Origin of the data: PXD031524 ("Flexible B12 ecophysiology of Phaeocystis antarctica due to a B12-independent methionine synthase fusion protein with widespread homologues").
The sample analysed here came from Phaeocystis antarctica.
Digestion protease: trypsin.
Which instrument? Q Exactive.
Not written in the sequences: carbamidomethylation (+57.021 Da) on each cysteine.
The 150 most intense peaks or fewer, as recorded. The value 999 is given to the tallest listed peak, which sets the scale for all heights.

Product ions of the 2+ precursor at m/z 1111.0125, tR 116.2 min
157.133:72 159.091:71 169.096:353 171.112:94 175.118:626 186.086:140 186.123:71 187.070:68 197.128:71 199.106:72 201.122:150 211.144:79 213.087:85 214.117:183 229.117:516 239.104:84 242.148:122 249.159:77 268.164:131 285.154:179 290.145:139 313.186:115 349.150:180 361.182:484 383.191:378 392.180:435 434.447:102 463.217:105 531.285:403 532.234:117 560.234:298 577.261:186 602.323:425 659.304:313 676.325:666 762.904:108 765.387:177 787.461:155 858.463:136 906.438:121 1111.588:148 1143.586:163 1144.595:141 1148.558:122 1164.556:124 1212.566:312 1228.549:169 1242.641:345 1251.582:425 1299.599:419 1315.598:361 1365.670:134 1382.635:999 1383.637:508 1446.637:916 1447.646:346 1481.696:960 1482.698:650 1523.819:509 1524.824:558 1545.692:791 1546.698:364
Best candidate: DLYANVVMSGGTTM(ox)YAGIADR 80%; alternatively DLYANVVM(ox)SGGTTMYAGIADR 10%
Positional isomers that this scan does not fully resolve.
Matched peaks for the first candidate:
m/z 171.112: GI internal
m/z 175.118: y1
m/z 186.086: AN internal
m/z 186.123: NV-CO internal
m/z 187.070: AD internal
m/z 201.122: a2
m/z 214.117: NV internal
m/z 229.117: b2
m/z 242.148: AGI internal
m/z 285.154: ANV internal
m/z 290.145: y2
m/z 313.186: NVV internal
m/z 349.150: YAN internal
m/z 361.182: y3
m/z 392.180: b3
m/z 463.217: b4
m/z 531.285: y5
m/z 560.234: b5-NH3
m/z 577.261: b5
m/z 602.323: y6
m/z 659.304: b6-NH3
m/z 676.325: b6
m/z 765.387: y7
m/z 906.438: b8
m/z 1164.556: y12-CH4SO
m/z 1228.549: y12
m/z 1315.598: y13
m/z 1382.635: y14-CH4SO
m/z 1383.637: y14-CH4SO iso1
m/z 1446.637: y14
m/z 1447.646: y14 iso1
m/z 1481.696: y15-CH4SO
m/z 1482.698: y15-CH4SO iso1
m/z 1545.692: y15
m/z 1546.698: y15 iso1